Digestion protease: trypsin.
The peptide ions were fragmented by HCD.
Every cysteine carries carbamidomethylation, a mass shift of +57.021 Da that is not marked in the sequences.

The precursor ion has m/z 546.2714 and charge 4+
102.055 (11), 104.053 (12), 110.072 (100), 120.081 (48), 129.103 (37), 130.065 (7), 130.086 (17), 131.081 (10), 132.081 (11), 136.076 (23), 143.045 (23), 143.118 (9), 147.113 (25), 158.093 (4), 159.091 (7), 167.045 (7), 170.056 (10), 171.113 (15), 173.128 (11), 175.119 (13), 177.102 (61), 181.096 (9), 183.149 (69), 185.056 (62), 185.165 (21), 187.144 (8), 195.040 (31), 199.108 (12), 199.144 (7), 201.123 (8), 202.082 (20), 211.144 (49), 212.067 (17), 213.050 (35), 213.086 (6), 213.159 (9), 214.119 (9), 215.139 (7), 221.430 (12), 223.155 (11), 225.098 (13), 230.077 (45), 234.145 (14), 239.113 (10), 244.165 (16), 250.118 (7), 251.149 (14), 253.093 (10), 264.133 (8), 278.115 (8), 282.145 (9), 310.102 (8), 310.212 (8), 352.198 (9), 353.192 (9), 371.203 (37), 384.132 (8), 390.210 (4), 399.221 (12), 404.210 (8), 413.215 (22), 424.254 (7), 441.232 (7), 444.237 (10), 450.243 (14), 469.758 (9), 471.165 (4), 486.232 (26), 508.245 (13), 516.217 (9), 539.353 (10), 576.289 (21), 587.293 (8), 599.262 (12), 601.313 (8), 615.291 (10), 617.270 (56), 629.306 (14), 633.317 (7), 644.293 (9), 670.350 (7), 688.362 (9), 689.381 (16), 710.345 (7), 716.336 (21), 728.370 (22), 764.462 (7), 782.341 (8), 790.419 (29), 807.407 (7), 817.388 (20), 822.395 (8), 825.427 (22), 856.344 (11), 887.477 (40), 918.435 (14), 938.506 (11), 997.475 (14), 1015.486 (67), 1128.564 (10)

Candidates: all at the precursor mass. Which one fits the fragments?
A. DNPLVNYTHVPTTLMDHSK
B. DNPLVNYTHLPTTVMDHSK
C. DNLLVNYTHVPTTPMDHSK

Option B. Compare the matched b and y ions: 9 for A, 14 for B and 7 for C.

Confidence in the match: secure
Ion assignments: 147.113 y1 | 234.145 y2 | 371.203 y3 | 486.232 y4 | 617.270 y5 | 716.336 y6 | 817.388 y7 | 918.435 y8 | 1015.486 y9 | 508.245 y9++ | 1128.564 y10 | 633.317 y11++ | 822.395 y14++ | 230.077 b2 | 129.103 y1-H2O | 130.086 y1-NH3 | 353.192 y3-H2O | 177.102 y3-H2O++ | 599.262 y5-H2O | 997.475 y9-H2O | 212.067 b2-H2O | 213.050 b2-NH3 | 310.102 b3-NH3 | 202.082 a2 | 310.212 int(PLV) | 352.198 int(THL) | 384.132 int(MDH) | 399.221 int(PTTV) | 424.254 int(NPLV) | 471.165 int(MDHS) | 516.217 int(NYTH) | 688.362 int(PLVNYT) | 104.053 Imm-M | 110.072 Imm-H | 136.076 Imm-Y